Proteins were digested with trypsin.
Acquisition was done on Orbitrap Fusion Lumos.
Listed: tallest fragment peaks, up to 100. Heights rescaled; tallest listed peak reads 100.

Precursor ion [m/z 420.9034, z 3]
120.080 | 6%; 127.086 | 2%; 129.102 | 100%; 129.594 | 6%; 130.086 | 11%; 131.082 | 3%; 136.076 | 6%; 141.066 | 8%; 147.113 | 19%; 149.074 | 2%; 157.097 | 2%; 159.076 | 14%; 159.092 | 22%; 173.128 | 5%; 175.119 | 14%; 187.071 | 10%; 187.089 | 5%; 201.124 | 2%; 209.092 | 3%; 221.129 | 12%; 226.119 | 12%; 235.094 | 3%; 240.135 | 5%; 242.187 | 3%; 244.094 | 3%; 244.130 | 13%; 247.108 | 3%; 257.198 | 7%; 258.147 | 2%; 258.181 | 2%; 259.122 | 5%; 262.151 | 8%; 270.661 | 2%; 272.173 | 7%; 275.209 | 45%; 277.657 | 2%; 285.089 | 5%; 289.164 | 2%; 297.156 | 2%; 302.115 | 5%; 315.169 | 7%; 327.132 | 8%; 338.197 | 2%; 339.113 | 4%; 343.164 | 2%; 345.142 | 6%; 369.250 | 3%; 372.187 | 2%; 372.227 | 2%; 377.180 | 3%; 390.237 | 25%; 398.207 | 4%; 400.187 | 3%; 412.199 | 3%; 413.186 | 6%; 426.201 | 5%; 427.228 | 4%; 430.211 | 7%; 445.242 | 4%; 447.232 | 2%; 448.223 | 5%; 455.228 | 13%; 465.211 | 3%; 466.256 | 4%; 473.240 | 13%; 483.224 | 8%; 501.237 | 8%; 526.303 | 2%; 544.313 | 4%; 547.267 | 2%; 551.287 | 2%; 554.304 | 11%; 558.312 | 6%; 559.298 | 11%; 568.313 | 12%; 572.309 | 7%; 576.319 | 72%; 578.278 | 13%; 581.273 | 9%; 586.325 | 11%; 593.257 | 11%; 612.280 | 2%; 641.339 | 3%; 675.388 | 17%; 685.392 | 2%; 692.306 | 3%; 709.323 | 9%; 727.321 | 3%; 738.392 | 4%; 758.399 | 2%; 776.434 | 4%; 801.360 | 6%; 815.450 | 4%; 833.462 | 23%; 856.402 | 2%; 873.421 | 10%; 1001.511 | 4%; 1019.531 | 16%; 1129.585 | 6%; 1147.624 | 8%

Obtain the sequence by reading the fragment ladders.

The 3+ precursor ion, m/z 420.9034, has neutral mass 1259.688 Da.

y series, C-terminal end first, starting from the mass of water plus a proton (19.018):
y1 147.113: +128.095 = K
y2 275.209: +128.096 = K
y3 390.237: +115.028 = D
y4 576.319: +186.082 = W
y5 675.388: +99.069 = V
y6 776.434: +101.046 = T
y7 833.462: +57.028 = G
y(n) 1019.531: +186.069 = perhaps W, or A + D, or E + G (order unknown)
y(n) 1147.624: +128.093 = K
What is left from the last y ion to MH+: 113.07 = L/I

b ladder, read from the N-terminal end, beginning with a proton (1.007):
b2 242.187: +241.180 = perhaps K + L/I (order unknown)
b(n) 586.325: +344.138 = an unassigned stretch
b(n) 685.392: +99.067 = V

Putting the steps together: LK<186.069>GTVWDKK. This is not a full sequence. Leu and Ile weigh the same, so both are written L.

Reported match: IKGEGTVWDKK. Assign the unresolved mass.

- GE: calculated 186.064, observed 186.069
Whole peptide: calculated 1259.687 Da, measured 1259.688.

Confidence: high
Annotated peaks:
y1-H2O	129.10
y2-NH3++	129.59
y1-NH3	130.09
internal GT-CO	131.08
internal GT-H2O	141.07
y1	147.11
internal GT	159.08
imm. W	159.09
internal TV-CO	173.13
internal GE	187.07
internal TV	201.12
internal GTV-H2O	240.14
b2	242.19
internal GEG	244.09
internal DK	244.13
y2-H2O	257.20
internal GTV	258.15
y2-NH3	258.18
y2	275.21
internal KGE-H2O	297.16
internal WD	302.12
internal KGE	315.17
y5++	338.20
internal GEGT	345.14
y3-H2O	372.23
y3	390.24
internal WDK	430.21
y8-NH3++	473.24
y4-H2O	558.31
y4-NH3	559.30
b6-H2O	568.31
y4	576.32
b6	586.33
y5	675.39
b7	685.39
y6	776.43
y7-H2O	815.45
y7	833.46
y9-H2O	1001.51
y9	1019.53
y10	1147.62